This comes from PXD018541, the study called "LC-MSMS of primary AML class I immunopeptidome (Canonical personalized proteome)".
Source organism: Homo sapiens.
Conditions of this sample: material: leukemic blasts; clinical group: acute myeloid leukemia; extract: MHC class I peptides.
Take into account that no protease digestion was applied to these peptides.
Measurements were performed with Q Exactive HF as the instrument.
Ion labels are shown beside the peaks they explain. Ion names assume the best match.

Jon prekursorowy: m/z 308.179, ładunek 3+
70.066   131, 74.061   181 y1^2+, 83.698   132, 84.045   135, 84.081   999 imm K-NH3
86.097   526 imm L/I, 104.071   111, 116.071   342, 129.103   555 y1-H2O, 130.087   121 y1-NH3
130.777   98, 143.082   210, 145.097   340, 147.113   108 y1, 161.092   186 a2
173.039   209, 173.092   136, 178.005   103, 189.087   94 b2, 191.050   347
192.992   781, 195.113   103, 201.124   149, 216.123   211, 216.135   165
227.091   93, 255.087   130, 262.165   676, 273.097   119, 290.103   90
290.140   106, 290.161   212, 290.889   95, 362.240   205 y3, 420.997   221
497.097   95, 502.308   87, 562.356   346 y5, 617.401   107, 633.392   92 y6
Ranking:
1. STTASLSKK: 80%
2. TSTASSKLK: 15%
The fragments do not clearly separate these candidates.